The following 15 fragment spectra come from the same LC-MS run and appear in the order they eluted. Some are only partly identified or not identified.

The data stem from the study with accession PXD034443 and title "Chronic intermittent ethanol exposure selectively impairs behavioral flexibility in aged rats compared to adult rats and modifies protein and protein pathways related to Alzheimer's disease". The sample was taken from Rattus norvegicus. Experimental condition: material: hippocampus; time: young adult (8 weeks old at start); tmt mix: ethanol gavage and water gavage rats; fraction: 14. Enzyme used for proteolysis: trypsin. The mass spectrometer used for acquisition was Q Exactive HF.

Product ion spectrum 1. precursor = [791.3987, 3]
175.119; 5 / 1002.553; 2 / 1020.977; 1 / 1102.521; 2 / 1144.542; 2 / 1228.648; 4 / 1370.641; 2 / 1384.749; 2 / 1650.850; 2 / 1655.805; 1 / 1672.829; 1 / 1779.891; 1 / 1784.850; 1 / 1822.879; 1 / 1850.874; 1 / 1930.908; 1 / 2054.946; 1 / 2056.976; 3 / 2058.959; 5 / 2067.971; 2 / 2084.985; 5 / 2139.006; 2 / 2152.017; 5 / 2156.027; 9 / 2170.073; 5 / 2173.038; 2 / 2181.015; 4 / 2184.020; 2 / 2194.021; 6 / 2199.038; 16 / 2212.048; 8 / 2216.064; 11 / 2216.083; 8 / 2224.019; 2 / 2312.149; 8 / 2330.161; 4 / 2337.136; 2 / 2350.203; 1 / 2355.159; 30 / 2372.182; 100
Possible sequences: {"(+304.21)-HEEHERPEFVAYPHLR + a sodium ion in place of a proton (+21.982 Da) (site open)": 0.40}
Peak labels:
175.119 y1
1002.553 y8
1144.542 b6
1228.648 y10
1370.641 b8
1384.749 y11
1650.850 y13
1784.850 y14-NH3
1822.879 a12
1850.874 b12
1930.908 y15
2067.971 b14-NH3
2084.985 b14
2372.182 parent

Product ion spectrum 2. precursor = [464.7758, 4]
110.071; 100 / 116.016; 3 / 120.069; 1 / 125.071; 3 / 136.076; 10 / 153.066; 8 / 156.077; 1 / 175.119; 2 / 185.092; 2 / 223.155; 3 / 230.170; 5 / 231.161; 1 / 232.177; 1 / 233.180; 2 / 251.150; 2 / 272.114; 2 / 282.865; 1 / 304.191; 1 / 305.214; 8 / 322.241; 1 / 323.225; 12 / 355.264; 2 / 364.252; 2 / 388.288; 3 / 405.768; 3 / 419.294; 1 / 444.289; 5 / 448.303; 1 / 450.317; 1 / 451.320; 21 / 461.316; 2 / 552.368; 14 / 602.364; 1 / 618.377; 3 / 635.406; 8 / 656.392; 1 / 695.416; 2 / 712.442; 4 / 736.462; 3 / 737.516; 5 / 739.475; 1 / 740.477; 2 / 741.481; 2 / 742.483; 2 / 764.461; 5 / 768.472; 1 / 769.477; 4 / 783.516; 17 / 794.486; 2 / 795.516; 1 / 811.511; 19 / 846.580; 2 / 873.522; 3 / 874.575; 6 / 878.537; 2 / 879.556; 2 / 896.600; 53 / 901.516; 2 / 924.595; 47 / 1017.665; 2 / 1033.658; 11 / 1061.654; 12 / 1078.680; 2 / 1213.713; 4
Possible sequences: {"(+304.21)-RPPGVLHC(+57.02)T(-18.01)TK(+304.21)": 0.90}
Elemental formula: C70[13C]14H140N20[15N]4O20S
Precursor mass error: -0.4 ppm
Intensity explained: 72%
Peak labels:
110.071 imm H
185.092 int. T(-18.01)T
223.155 int. LH-CO
231.161 b1^2+
251.150 int. LH
305.214 tag ion
451.320 y1
461.316 b1
552.368 y2
618.377 y3-NH3
635.406 y3
695.416 b4-NH3
712.442 b4
783.516 a5
794.486 b5-NH3
811.511 b5
896.600 a6
924.595 b6
1033.658 a7
1061.654 b7

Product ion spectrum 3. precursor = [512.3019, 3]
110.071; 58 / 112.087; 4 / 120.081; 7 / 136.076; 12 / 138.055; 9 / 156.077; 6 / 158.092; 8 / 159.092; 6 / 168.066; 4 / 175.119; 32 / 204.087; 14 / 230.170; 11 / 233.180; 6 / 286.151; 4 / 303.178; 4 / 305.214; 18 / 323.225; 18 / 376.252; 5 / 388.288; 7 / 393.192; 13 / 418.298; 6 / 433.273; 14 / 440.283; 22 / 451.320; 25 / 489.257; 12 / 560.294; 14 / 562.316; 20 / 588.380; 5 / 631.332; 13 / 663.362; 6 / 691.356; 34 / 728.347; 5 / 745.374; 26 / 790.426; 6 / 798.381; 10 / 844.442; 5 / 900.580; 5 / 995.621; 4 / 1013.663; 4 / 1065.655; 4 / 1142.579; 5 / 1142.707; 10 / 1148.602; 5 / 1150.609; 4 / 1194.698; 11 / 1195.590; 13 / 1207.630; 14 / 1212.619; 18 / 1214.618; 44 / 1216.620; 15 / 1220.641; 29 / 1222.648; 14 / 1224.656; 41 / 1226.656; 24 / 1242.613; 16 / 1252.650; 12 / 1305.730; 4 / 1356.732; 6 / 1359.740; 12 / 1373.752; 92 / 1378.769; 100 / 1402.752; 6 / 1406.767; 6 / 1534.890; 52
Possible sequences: {"(+304.21)-K(+304.21)YLESMR": 0.65, "(+304.21)-AGALRARMTQR": 0.15}
Different peptides fit this precursor.
Peak labels (first sequence):
112.087 imm R-NH3
136.076 imm Y
158.092 y1-NH3
175.119 y1
305.214 tag ion
393.192 y3
798.381 y6
900.580 b2
1013.663 b3
1142.707 b4
1534.890 parent

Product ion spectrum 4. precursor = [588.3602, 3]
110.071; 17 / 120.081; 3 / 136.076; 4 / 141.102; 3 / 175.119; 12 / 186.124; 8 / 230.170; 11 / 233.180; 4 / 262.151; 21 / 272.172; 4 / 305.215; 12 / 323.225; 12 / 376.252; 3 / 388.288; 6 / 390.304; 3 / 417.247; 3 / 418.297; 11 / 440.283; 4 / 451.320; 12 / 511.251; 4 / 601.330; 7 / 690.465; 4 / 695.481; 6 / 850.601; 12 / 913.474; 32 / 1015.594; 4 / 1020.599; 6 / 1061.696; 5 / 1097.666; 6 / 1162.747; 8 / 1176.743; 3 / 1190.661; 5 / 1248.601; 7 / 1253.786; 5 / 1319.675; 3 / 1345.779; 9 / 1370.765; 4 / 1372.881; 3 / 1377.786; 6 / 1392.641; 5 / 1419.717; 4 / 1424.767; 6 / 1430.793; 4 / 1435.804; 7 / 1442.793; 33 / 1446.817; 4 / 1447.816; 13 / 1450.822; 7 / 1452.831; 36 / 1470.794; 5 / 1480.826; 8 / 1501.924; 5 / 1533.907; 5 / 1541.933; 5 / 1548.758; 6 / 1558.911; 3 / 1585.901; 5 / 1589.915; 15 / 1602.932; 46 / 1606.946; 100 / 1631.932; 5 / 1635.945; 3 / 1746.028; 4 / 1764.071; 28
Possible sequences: {"(+304.21)-LK(+304.21)PNTPLESR": 0.99}
Elemental formula: C66[13C]14H137N17[15N]4O22
Precursor mass error: -0.6 ppm
Intensity explained: 21%
Specificity: one end was not made by the enzyme
Peak labels:
175.119 y1
262.151 y2
305.215 tag ion
390.304 a1
418.297 b1
601.330 y5
850.601 b2
913.474 y8
1061.696 b4
1162.747 b5
1345.779 y9
1372.881 b7
1501.924 b8

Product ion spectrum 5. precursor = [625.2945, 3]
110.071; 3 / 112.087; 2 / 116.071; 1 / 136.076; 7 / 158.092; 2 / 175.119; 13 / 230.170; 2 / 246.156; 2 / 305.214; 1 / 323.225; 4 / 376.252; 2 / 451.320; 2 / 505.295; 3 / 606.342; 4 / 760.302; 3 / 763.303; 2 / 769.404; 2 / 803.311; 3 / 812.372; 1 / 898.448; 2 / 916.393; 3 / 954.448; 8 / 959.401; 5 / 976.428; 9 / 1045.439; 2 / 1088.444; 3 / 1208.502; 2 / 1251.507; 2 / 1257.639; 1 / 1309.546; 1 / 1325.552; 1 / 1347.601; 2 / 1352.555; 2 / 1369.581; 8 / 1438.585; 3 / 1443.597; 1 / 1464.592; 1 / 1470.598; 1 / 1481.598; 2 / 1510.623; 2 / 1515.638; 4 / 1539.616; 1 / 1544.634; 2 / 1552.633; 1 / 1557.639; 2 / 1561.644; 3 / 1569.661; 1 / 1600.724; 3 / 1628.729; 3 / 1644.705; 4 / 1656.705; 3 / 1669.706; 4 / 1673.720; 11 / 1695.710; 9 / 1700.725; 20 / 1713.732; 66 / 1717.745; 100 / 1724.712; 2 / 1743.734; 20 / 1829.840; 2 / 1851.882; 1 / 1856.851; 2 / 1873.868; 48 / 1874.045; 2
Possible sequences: {"(+304.21)-AETYEGVYQC(+57.02)TAR + a sodium ion in place of a proton (+21.982 Da) (site open)": 0.90}
Peak labels:
112.087 imm R-NH3
136.076 imm Y
158.092 y1-NH3
175.119 y1
246.156 y2
305.214 tag ion
376.252 b1
505.295 b2
606.342 b3
769.404 b4
954.448 y8
1088.444 y9-NH3
1251.507 y10-NH3
1352.555 y11-NH3
1369.581 y11
1481.598 y12-NH3
1600.724 a11
1628.729 b11
1873.868 parent

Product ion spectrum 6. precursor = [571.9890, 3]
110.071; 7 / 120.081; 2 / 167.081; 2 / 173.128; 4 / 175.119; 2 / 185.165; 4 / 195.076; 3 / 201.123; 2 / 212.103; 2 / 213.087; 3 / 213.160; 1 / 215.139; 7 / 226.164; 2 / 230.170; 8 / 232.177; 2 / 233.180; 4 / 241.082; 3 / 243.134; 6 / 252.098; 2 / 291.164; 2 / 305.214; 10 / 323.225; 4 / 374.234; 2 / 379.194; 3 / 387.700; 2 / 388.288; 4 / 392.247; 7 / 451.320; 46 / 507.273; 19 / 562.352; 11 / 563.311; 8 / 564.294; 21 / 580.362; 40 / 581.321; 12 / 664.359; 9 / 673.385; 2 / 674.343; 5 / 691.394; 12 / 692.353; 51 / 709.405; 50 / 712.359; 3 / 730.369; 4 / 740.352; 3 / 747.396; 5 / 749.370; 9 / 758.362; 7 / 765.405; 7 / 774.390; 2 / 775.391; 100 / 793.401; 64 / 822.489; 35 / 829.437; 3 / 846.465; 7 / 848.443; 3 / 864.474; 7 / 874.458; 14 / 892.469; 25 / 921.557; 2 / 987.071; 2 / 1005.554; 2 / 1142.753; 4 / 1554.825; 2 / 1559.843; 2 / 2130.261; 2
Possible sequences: {"(+304.21)-SN(+0.98)GQTVIEEK(+304.21)": 0.99}
Elemental formula: C61[13C]14H126N14[15N]4O26
Precursor mass error: +0.6 ppm
Intensity explained: 81%
Peak labels:
173.128 int. TV-CO
185.165 int. VI-CO
201.123 int. TV
213.160 int. VI
215.139 int. IE-CO
226.164 y1^2+
243.134 int. IE
305.214 tag ion
392.247 b1
451.320 y1
507.273 b2
562.352 y2-H2O
564.294 b3
580.362 y2
664.359 a4
674.343 b4-H2O
691.394 y3-H2O
692.353 b4
709.405 y3
765.405 a5
775.391 b5-H2O
793.401 b5
822.489 y4
864.474 a6
874.458 b6-H2O
892.469 b6
921.557 y5
1005.554 b7

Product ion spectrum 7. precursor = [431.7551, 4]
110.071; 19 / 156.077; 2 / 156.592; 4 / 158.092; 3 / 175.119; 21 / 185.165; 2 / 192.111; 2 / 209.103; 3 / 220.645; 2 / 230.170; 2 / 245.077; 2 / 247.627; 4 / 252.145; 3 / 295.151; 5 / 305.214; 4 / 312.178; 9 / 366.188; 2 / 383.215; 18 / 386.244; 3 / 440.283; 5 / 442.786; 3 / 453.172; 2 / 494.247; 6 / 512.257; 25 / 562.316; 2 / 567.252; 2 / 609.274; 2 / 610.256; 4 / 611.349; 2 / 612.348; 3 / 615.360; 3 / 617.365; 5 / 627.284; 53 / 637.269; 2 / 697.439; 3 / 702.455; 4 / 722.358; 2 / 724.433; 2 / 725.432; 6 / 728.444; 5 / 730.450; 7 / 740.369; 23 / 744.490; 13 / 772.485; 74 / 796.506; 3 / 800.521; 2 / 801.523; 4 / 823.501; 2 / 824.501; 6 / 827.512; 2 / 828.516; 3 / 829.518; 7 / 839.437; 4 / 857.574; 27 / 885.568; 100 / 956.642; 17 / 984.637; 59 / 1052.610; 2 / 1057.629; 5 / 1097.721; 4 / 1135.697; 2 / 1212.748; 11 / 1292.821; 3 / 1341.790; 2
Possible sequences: {"(+304.21)-K(+304.21)RM(+15.99)TAEAHR": 0.60}
Peak labels:
110.071 imm H
156.592 y2^2+
158.092 y1-NH3
175.119 y1
192.111 y3^2+
247.627 y4-H2O^2+
295.151 y2-NH3
305.214 tag ion
312.178 y2
366.188 y3-NH3
383.215 y3
494.247 y8^2+
512.257 y4
1212.748 b5
1341.790 b6

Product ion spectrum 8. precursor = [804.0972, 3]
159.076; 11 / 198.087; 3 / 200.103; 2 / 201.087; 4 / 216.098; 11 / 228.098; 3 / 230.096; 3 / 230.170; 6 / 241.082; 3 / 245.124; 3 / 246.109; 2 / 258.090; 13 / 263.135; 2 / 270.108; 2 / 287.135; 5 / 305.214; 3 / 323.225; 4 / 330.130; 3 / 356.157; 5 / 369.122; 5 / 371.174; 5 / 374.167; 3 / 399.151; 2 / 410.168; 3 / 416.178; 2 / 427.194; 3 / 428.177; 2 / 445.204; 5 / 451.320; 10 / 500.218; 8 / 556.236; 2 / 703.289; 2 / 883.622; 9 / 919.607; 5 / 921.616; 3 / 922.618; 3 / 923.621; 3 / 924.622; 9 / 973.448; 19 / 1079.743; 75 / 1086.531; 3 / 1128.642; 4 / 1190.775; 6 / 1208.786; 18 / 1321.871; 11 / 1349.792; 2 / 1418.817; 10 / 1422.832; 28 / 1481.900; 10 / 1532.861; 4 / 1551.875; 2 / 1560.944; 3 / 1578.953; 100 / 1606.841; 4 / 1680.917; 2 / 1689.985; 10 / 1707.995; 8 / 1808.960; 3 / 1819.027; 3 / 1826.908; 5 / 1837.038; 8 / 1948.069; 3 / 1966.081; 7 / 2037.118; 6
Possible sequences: {"SASQAEEEPC(+57.02)LEPVK(+304.21)K(+304.21)": 0.99}
Elemental formula: C91[13C]14H174N22[15N]4O35S
Precursor mass error: -0.4 ppm
Intensity explained: 74%
Peak labels:
159.076 b2
198.087 int. SQ-H2O
200.103 int. QA
201.087 int. AE
216.098 int. SQ
228.098 b3-H2O
230.096 int. PC(+57.02)-CO
246.109 b3
258.090 int. PC(+57.02)
287.135 int. ASQ
305.214 tag ion
330.130 int. AEE
356.157 b4-H2O
371.174 int. PC(+57.02)L
374.167 b4
416.178 int. SQAE
427.194 b5-H2O
428.177 b5-NH3
445.204 b5
451.320 y1
500.218 int. EPC(+57.02)L
556.236 b6-H2O
703.289 b7
883.622 y2
1079.743 y4
1190.775 y5-H2O
1208.786 y5
1321.871 y6
1481.900 y7
1560.944 y8-H2O
1578.953 y8
1689.985 y9-H2O
1707.995 y9
1819.027 y10-H2O
1837.038 y10
1948.069 y11-H2O
1966.081 y11
2037.118 y12

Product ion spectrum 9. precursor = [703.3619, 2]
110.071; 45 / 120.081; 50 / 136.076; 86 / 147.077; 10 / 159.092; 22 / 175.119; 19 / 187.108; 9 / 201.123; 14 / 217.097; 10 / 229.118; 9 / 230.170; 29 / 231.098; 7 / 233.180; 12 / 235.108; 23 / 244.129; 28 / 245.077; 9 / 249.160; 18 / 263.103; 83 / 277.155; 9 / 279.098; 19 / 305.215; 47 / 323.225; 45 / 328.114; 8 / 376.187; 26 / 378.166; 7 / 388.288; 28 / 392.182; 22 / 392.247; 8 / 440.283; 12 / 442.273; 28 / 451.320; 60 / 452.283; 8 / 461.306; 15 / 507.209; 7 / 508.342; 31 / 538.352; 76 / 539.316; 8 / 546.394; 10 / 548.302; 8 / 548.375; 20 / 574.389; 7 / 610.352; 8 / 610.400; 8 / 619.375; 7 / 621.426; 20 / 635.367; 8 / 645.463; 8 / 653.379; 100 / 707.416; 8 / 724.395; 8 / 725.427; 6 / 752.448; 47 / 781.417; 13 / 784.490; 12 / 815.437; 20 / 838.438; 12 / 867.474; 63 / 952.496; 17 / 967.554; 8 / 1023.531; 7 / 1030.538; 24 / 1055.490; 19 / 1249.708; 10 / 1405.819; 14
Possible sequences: {"FDLYDVDSK(+304.21)": 0.99}
Elemental formula: C58[13C]7H97N11[15N]2O21
Precursor mass error: -0.4 ppm
Intensity explained: 55%
Peak labels:
120.081 imm F
136.076 imm Y
201.123 int. DL-CO
229.118 int. DL
235.108 a2
249.160 int. LY-CO
263.103 b2
277.155 int. LY
279.098 int. YD
305.215 tag ion
376.187 b3
378.166 int. YDV
392.182 int. DLY
451.320 y1
507.209 int. DLYD
538.352 y2
635.367 y3-H2O
653.379 y3
752.448 y4
867.474 y5
1030.538 y6

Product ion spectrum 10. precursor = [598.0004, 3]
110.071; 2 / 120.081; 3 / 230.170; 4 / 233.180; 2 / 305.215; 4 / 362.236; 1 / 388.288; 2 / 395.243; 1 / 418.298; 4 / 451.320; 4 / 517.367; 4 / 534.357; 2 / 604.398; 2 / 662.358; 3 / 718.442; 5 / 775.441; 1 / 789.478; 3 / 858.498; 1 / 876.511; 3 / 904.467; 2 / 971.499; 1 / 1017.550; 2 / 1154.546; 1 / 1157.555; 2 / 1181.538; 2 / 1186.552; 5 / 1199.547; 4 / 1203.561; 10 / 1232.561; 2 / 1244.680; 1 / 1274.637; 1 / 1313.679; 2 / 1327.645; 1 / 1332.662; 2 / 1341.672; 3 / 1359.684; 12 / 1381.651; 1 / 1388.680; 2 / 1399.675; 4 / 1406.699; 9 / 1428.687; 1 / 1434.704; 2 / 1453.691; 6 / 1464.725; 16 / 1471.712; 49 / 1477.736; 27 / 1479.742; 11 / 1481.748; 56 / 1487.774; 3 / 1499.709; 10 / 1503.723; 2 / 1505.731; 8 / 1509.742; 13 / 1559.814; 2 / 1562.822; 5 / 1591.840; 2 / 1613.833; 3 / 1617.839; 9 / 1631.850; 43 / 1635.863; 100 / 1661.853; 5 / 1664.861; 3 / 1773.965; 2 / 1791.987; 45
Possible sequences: {"(+304.21)-GWNILTNSEK(+304.21), carrying a sodium ion in place of a proton (+21.982 Da) at an undetermined site": 0.40}
Peak labels:
305.215 tag ion
362.236 b1
451.320 y1
662.358 b3
775.441 b4
904.467 y5
1017.550 y6
1244.680 y8
1313.679 a9
1341.672 b9
1791.987 parent

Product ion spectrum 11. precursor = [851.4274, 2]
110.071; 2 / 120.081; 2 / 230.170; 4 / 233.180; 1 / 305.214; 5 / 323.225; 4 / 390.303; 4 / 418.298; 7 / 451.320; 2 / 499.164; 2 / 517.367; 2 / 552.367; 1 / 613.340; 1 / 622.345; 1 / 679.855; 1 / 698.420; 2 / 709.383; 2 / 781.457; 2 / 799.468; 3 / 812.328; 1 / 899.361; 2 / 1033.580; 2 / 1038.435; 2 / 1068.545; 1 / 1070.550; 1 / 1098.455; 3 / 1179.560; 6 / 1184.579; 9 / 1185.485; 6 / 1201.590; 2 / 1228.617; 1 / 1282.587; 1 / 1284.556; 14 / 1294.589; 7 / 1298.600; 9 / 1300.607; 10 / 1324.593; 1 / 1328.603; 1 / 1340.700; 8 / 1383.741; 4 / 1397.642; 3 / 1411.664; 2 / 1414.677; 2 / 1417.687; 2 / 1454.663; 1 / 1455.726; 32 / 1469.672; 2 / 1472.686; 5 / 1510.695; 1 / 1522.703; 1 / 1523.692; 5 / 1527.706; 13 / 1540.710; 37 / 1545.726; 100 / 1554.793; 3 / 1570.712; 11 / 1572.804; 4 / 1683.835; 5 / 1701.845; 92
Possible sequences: {"(+304.21)-IVSAQSLAEDDVE and a sodium ion in place of a proton (+21.982 Da), position not fixed by the fragments": 0.90}
Peak labels:
305.214 tag ion
390.303 a1
418.298 b1
499.164 y4
517.367 b2
812.328 y7
899.361 y8
1098.455 y10
1185.485 y11
1284.556 y12
1340.700 b10
1455.726 b11
1554.793 b12
1701.845 parent

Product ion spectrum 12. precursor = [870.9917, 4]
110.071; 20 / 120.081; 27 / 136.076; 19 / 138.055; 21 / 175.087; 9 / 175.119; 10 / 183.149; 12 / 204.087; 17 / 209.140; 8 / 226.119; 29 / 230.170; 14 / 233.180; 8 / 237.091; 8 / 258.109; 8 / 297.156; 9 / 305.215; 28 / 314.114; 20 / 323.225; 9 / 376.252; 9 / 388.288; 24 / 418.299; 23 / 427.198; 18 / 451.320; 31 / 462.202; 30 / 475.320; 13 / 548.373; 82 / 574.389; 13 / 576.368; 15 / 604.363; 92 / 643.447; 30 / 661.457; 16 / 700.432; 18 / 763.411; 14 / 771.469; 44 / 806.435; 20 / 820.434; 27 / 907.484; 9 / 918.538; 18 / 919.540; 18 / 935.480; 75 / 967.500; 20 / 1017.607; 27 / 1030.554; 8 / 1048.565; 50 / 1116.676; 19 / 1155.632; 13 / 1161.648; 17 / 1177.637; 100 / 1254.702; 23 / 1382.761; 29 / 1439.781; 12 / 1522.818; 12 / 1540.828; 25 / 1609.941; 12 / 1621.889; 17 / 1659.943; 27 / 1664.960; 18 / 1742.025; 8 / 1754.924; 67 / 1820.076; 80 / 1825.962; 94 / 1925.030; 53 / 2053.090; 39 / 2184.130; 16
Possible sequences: {"(+304.21)-IGEW(+15.99)ELIQESGVPLK(+304.21)PLFGPGYTGIR": 0.90}
Elemental formula: C150[13C]14H256N34[15N]4O44
Precursor mass error: +1.8 ppm
Intensity explained: 40%
Peak labels:
120.081 imm F
136.076 imm Y
175.119 y1
305.215 tag ion
418.299 b1
475.320 b2
576.368 a3
604.363 b3
643.447 int. PLK(+304.21)
763.411 y7
806.435 b4
820.434 y8
907.484 a5
935.480 b5
967.500 y9
1030.554 b6-H2O
1048.565 b6
1161.648 b7
1177.637 y11
1609.941 y12
1820.076 y14

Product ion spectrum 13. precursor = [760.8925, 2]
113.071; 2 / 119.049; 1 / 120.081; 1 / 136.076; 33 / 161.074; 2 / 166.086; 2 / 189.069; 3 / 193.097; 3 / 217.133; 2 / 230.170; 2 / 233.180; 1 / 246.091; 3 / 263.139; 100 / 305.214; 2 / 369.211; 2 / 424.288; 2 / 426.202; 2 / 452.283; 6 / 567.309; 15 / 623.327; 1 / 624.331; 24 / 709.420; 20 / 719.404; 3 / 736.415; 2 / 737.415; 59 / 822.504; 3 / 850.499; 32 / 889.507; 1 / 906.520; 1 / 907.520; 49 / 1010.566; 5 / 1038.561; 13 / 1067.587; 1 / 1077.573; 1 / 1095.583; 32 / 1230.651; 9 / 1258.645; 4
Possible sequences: {"(+304.21)-FDGILGMGYPF": 0.99}
Elemental formula: C67[13C]7H106N12[15N]2O18S
Precursor mass error: -0.1 ppm
Intensity explained: 96%
Specificity: one end was not made by the enzyme
Peak labels:
120.081 imm F
136.076 imm Y
161.074 int. GM-CO
166.086 y1
189.069 int. GM
246.091 int. GMG
263.139 y2
305.214 tag ion
424.288 a1
426.202 y3
452.283 b1
567.309 b2
624.331 b3
709.420 a4
719.404 b4-H2O
737.415 b4
822.504 a5
850.499 b5
889.507 b6-H2O
907.520 b6
1010.566 a7
1038.561 b7
1067.587 a8
1077.573 b8-H2O
1095.583 b8
1230.651 a9
1258.645 b9

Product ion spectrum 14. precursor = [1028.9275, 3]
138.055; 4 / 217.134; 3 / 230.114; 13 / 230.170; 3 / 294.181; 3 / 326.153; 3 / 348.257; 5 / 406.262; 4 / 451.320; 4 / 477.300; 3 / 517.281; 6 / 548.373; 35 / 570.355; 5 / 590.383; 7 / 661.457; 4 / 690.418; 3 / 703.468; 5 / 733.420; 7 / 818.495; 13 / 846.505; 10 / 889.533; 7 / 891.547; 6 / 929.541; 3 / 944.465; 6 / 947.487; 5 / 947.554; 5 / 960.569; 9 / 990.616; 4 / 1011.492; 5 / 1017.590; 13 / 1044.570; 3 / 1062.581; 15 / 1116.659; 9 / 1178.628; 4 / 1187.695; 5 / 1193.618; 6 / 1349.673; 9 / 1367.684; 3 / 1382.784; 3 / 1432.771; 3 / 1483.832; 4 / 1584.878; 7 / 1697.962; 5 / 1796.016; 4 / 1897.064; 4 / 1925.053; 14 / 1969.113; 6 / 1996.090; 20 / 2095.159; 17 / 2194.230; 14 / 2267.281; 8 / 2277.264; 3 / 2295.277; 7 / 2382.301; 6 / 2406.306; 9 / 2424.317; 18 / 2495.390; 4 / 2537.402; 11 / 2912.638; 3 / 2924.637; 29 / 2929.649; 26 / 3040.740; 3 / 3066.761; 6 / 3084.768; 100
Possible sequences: {"(+304.21)-TALLDAAGVASLLTTAEAVVTEIPK(+304.21) with a sodium ion in place of a proton (+21.982 Da) (unlocalised)": 0.90}
Peak labels:
406.262 b1
451.320 y1
477.300 b2
548.373 y2
590.383 b3
661.457 y3
703.468 b4
733.420 y11-H2O^2+
818.495 b5
889.533 b6
891.547 y5
960.569 b7
990.616 y6
1017.590 b8
1116.659 b9
1187.695 b10
1382.784 y10
1483.832 y11
1584.878 y12
1697.962 y13
1897.064 a17
1925.053 b17
1969.113 y16
1996.090 b18
2095.159 b19
2194.230 b20
2267.281 y20
2277.264 b21-H2O
2295.277 b21
2382.301 y21
2406.306 b22-H2O
2424.317 b22
2495.390 y22
2537.402 b23
3084.768 parent

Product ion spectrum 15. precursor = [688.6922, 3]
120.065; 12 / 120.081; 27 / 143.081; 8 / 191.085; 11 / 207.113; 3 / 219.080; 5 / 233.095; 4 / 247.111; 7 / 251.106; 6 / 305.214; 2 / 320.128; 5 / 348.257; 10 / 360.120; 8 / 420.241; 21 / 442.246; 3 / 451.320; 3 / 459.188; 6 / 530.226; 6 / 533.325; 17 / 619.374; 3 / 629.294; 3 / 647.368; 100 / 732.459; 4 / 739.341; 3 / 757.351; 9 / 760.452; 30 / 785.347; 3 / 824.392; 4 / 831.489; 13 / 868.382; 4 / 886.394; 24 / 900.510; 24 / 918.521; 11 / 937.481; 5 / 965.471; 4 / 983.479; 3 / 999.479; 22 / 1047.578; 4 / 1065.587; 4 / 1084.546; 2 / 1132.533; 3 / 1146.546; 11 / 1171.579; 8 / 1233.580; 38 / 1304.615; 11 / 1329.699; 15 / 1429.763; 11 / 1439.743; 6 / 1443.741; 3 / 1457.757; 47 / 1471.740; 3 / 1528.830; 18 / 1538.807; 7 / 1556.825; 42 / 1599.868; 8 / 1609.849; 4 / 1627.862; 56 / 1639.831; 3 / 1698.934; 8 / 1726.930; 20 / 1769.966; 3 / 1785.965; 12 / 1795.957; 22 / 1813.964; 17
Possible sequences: {"(+304.21)-DINLASFIEQVAVSMT with a sodium ion in place of a proton (+21.982 Da) (unlocalised)": 0.90}
Peak labels:
120.065 y1
120.081 imm F
191.085 int. SM-CO
219.080 int. SM
233.095 y2-H2O
251.106 y2
305.214 tag ion
320.128 y3-H2O
420.241 b1
533.325 b2
619.374 a3
647.368 b3
732.459 a4
760.452 b4
831.489 b5
868.382 y8-H2O
886.394 y8
900.510 b6-H2O
918.521 b6
999.479 y9
1047.578 b7-H2O
1065.587 b7
1146.546 y10
1233.580 y11
1304.615 y12
1329.699 b9
1429.763 a10
1439.743 b10-H2O
1457.757 b10
1528.830 a11
1538.807 b11-H2O
1556.825 b11
1599.868 a12
1609.849 b12-H2O
1627.862 b12
1698.934 a13
1726.930 b13
1785.965 a14
1795.957 b14-H2O
1813.964 b14